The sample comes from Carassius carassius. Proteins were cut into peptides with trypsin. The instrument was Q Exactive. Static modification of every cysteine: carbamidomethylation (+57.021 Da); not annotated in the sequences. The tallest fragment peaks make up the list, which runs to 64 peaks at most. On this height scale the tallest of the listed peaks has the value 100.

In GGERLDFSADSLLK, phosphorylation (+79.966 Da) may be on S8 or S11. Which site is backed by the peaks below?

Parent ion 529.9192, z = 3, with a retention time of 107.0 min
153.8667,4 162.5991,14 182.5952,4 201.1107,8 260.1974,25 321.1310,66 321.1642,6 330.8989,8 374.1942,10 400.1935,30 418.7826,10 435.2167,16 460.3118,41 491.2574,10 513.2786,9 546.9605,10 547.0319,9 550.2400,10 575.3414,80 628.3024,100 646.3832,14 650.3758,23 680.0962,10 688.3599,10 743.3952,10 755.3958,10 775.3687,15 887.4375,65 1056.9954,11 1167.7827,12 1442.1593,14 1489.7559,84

Ion(s) y4+ at 460.3118, y5+ at 575.3414 and y6+ at 646.3832: match for S8, no match for S11. GGERLDFS(ph)ADSLLK, modified at S8.

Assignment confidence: confident, 99%
Matched peaks:
m/z 628.3024: b6+
m/z 575.3414: y5+
m/z 460.3118: y4+
m/z 400.1935: b4+
m/z 260.1974: y2+
m/z 775.3687: b7+
m/z 646.3832: y6+
m/z 688.3599: y12-H3PO4++
m/z 513.2786: b5+